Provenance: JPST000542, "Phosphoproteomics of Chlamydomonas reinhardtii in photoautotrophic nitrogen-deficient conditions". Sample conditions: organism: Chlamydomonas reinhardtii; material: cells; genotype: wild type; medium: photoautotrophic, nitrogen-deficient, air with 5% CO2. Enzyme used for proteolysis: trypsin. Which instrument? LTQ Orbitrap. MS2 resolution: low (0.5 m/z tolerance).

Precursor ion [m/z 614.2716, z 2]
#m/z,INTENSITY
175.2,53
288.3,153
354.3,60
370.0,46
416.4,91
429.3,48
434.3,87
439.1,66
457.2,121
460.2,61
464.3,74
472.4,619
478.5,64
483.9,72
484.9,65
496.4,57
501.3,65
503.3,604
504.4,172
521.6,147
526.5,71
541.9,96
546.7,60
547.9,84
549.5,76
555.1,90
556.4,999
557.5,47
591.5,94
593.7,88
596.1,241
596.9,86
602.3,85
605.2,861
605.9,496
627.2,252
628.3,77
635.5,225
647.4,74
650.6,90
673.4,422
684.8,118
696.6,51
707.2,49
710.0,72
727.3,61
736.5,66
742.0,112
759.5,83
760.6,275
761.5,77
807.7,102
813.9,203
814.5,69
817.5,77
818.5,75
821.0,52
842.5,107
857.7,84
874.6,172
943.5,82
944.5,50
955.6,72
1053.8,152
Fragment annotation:
175.2  y1
288.3  y2
416.4  y3
503.3  y4
673.4  y6
760.6  y7
817.5  y8
874.6  y9
521.6  y10++
354.3  b3
555.1  b6
943.5  y10-H3PO4
472.4  y10-H3PO4++
457.2  b6-H3PO4
627.2  b8-H3PO4
707.2  b8-H2O
842.5  b10-H3PO4
955.6  b11-H3PO4
605.2  prec-H2O++
504.4  y4 M+1
628.3  b8-H3PO4 M+1
761.5  y7 M+1
944.5  y10-H3PO4 M+1
Peptide: ADS[+79.9663]GGSGLSQLR
Probability: 99%
Other candidates: none
PTMs: phosphorylation on S3; Formula: C45H79N16O22P; Bonds covered: 9 of 11; Measured neutral mass: 1226.529 Da; Residues whose order the peaks leave open: A1-D2, G7-L8